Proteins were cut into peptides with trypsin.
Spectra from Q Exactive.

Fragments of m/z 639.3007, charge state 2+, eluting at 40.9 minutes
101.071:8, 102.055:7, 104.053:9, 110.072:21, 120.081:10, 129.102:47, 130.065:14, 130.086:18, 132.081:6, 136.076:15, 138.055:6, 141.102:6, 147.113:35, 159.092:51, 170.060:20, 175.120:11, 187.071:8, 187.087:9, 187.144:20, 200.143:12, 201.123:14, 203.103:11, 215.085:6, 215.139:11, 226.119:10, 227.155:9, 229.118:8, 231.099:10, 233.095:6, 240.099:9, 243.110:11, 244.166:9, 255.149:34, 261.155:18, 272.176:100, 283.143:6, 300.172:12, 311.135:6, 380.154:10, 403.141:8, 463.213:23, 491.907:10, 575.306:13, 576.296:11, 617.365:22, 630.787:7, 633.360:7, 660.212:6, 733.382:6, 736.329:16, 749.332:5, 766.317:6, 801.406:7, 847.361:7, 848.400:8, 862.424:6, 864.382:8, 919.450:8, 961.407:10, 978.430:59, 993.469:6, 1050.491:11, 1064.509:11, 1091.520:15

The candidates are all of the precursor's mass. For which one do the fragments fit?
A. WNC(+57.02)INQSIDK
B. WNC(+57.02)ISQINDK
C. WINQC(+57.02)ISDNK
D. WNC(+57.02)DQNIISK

Option C: WINQC(+57.02)ISDNK. Match counts for b and y ions: 2 for A, 2 for B, 9 for C and 2 for D.

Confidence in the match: 99%
Peak labels: 101.071 (immonium Q) | 129.102 (y1-H2O) | 130.086 (y1-NH3) | 147.113 (y1) | 159.092 (immonium W) | 201.123 (int(IS)) | 243.110 (int(NQ)) | 261.155 (y2) | 272.176 (a2) | 300.172 (b2) | 403.141 (int(NQC(+57.02))) | 463.213 (y4) | 576.296 (y5) | 630.787 (prec-NH3++) | 736.329 (y6) | 847.361 (y7-NH3) | 864.382 (y7) | 961.407 (y8-NH3) | 978.430 (y8) | 1091.520 (y9)